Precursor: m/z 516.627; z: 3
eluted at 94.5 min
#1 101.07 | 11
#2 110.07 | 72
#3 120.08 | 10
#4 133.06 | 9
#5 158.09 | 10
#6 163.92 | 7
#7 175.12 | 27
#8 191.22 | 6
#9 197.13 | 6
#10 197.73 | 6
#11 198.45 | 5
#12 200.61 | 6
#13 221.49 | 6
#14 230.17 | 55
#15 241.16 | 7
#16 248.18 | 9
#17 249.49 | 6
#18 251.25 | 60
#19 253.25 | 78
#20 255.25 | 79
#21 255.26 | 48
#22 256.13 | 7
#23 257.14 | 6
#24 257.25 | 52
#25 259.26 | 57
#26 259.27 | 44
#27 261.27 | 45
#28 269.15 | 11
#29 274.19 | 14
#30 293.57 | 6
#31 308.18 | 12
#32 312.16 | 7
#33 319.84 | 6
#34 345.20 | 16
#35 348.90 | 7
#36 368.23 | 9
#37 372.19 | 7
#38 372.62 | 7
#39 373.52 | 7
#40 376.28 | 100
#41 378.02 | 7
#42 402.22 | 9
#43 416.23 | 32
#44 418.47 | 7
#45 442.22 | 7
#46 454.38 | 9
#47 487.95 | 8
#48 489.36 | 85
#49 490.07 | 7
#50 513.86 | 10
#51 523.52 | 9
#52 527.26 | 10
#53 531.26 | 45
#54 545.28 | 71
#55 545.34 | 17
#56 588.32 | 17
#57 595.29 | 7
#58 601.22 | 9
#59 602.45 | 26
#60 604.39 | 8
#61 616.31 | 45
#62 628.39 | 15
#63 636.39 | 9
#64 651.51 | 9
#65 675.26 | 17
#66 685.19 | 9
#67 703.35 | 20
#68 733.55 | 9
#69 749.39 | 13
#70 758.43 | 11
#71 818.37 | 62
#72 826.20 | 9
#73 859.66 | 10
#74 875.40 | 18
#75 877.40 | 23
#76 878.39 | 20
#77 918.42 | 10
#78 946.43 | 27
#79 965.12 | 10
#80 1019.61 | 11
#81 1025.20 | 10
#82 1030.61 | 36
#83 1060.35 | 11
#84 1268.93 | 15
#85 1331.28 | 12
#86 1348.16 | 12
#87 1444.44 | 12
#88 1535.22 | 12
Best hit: [+229.1629]-GEEASDQLLK[+229.1629]
Conf.: 99%
Formula: C61[13C]8H116N14[15N]2O23
Explained intensity: 31%
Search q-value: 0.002
Protein match: Vitellogenin (MGAL_10B083961, A0A8B6F3S5)
Organism: Mytilus galloprovincialis
Precursor neutral mass: 1546.859 Da
Fragment ions:
  101.07 imm. Q
  230.17 cleaved tag
  376.28 y1
  416.23 b2
  489.36 y2
  527.26 b3-H2O
  545.28 b3
  588.32 a4
  602.45 y3
  616.31 b4
  703.35 b5
  818.37 b6
  946.43 b7

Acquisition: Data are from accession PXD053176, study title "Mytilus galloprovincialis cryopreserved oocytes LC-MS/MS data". The sample was prepared from Mytilus galloprovincialis. The enzyme used for digestion was trypsin. Data acquired on LTQ Orbitrap Elite.